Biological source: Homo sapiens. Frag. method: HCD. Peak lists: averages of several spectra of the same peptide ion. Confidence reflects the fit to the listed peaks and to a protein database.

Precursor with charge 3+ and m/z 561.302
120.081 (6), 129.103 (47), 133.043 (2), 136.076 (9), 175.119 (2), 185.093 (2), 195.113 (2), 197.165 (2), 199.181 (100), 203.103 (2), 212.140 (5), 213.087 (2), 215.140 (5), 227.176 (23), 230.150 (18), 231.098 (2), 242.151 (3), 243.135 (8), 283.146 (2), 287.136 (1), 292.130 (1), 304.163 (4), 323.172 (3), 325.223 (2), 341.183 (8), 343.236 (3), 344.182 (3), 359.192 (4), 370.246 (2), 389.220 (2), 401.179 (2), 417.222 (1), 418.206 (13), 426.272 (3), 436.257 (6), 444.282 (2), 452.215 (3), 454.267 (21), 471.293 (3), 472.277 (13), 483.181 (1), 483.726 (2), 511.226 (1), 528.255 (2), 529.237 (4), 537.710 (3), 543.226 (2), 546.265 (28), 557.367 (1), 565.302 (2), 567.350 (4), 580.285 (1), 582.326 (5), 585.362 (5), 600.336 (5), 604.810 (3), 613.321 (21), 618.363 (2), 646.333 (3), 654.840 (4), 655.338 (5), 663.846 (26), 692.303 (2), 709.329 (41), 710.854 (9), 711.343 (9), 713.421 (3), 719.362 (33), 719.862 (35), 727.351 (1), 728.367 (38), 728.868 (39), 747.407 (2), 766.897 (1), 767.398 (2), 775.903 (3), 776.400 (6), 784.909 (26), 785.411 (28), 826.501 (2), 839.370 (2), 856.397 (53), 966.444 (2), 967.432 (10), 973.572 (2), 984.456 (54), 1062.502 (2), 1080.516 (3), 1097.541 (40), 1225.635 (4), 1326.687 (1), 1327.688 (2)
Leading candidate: LLETKLQFYQNRE
Est. probability: 0.99
Order not fixed by the main ion series: R12-E13
Explained peaks: 304.163 = y_2 +RE, 418.206 = y_3 +N, 546.265 = y_4 +Q, 709.329 = y_5 +Y, 856.397 = y_6 +F, 984.456 = y_7 +Q, 1097.541 = y_8 +L, 1225.635 = y_9 +K, 613.321 = y_9++, 1326.687 = y_10 +T, 663.846 = y_10++, 728.367 = y_11++ +E, 784.909 = y_12++ +L, 227.176 = b_2 +LL, 585.362 = b_5 +ETK, 826.501 = b_7 +LQ, 973.572 = b_8 +F, 287.136 = y_2-NH3, 401.179 = y_3-NH3, 528.255 = y_4-H2O, 529.237 = y_4-NH3, 692.303 = y_5-NH3, 839.370 = y_6-NH3, 966.444 = y_7-H2O, 967.432 = y_7-NH3, 483.726 = y_7-H2O++, 1080.516 = y_8-NH3, 604.810 = y_9-NH3++, 654.840 = y_10-H2O++, 655.338 = y_10-NH3++, 719.362 = y_11-H2O++, 775.903 = y_12-H2O++, 776.400 = y_12-NH3++, 567.350 = b_5-H2O, 199.181 = a_2, 557.367 = a_5, 203.103 = internal ET-CO, 212.140 = internal TK-H2O, 213.087 = internal ET-H2O, 215.140 = internal LE-CO, 230.150 = internal TK, 231.098 = internal ET, 242.151 = internal LQ, 243.135 = internal LE, 292.130 = internal YQ, 325.223 = internal TKL-H2O, 341.183 = internal ETK-H2O, 343.236 = internal TKL, 344.182 = internal LET, 359.192 = internal ETK, 370.246 = internal KLQ, 389.220 = internal LQF, 471.293 = internal TKLQ, 472.277 = internal LETK, 120.081 = imm. F, 136.076 = imm. Y, 719.862 = y_11-H2O++ isotope, 728.868 = y_11++ isotope, 785.411 = y_12++ isotope, 1327.688 = y_10 isotope